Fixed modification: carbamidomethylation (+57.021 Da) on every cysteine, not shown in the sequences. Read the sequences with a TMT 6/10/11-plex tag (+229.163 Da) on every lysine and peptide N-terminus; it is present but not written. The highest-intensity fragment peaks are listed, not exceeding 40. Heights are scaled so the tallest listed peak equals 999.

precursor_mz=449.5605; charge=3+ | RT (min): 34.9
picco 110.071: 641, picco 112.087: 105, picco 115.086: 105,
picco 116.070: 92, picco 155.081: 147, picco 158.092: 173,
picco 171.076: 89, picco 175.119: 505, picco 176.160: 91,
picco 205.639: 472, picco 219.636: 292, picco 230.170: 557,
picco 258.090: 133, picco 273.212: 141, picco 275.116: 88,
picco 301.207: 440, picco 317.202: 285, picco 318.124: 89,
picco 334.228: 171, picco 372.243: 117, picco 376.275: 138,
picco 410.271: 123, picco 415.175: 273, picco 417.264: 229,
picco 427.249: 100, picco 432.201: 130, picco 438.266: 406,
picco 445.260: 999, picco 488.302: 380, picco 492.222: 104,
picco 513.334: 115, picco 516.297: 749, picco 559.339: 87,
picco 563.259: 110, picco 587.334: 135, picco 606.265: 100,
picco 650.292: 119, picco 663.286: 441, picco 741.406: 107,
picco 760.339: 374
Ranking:
- SQAAPGSSPCR - very strong
Modified residues: only the fixed ones; Theoretical neutral mass: 1345.6611 Da; Error: -1.1 ppm; Cleavages seen: 8 of 10; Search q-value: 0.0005; Protein match: Actin filament-associated protein 1 (AFAP1, Q8N556); Location: 704-714; Species: Homo sapiens; Order not fixed by the main ion series: P9-C10
Annotation: imm R-NH3 (112.087), internal-PG (155.081), y1-NH3 (158.092), y1 (175.119), intact tag (230.170), internal-PC (258.090), b1 (317.202), y2-NH3 (318.124), y3-NH3 (415.175), a2 (417.264), b2-H2O (427.249), y3 (432.201), b2 (445.260), a3 (488.302), b3 (516.297), a4 (559.339), b4 (587.334), y5 (606.265), y6 (663.286), b6 (741.406), y7 (760.339)

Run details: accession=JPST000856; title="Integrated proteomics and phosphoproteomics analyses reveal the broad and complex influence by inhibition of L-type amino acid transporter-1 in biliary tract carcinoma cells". Source organism: Homo sapiens. Sample conditions: strain: KKU-100; material: biliary tract cancer cells; extract: whole proteome. The peptides result from digestion with trypsin. Instrument: Q Exactive.